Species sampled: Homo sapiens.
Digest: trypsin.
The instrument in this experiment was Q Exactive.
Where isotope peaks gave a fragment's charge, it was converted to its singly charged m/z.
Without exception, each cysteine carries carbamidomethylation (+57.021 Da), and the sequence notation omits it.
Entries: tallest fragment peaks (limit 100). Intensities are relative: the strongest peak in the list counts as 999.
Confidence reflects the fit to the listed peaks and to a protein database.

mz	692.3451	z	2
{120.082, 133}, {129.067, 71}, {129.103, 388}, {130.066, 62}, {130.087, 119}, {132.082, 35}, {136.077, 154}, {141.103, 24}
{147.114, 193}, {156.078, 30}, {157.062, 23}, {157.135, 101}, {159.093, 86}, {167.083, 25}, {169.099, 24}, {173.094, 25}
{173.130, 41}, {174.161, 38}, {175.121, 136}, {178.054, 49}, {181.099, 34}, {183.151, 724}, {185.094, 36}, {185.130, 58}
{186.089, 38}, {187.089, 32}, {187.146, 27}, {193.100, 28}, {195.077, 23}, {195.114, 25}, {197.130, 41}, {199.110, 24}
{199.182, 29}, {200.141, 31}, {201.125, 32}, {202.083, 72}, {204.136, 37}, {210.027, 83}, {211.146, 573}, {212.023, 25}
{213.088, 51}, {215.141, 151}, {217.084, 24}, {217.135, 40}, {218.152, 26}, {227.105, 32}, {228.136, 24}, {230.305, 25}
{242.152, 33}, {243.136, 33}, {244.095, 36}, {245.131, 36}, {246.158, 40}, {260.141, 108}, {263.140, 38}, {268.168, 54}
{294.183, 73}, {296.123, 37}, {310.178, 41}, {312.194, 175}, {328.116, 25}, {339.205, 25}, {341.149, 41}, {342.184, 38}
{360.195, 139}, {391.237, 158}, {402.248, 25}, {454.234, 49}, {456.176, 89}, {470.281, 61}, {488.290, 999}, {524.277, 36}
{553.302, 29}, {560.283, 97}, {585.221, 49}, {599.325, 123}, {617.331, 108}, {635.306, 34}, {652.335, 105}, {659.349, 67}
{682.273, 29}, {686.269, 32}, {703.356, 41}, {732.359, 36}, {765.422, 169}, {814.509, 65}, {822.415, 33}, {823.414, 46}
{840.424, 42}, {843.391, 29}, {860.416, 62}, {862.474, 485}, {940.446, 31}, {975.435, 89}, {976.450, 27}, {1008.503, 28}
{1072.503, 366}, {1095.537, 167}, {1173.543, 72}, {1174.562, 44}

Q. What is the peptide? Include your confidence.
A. PLTPDQDEPPFK (0.99)

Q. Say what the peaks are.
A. 488.290 is y4 | 183.151 is a2 | 211.146 is b2 | 129.103 is y1-H2O | 1072.503 is y9 | 147.114 is y1 | 312.194 is b3 | 391.237 is y3 | 215.141 is int(LT) | 120.082 is immonium F | 599.325 is y5-H2O | 130.087 is y1-NH3 | 617.331 is y5 | 652.335 is b6 | 456.176 is int(PDQD) | 294.183 is y2 | 1173.543 is y10 | 860.416 is y7 | 470.281 is y4-H2O | 213.088 is int(PD) | 585.221 is int(PDQDE) | 197.130 is int(LT-H2O) | 341.149 is int(PDQ) | 217.135 is int(PF-CO) | 342.184 is int(PPF) | 245.131 is int(PF) | 732.359 is y6 | 244.095 is int(DQ) | 185.094 is int(PD-CO) | 524.277 is b5 | 181.099 is int(TP-H2O) | 635.306 is b6-NH3 | 227.105 is int(EP) | 843.391 is y7-NH3 | 682.273 is int(PDQDEP) | 187.146 is int(LT-CO) | 195.114 is int(PP) | 199.110 is int(TP)

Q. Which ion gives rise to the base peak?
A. The signal at m/z 488.290 corresponds to y4, namely the last 4 residues (PPFK), charge 1+.

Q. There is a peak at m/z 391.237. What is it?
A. The m/z 391.237 peak is y3, meaning the last 3 residues (PFK), charge 1+.

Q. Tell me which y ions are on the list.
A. y1, y2, y3, y4, y5, y6, y7, y9 and y10.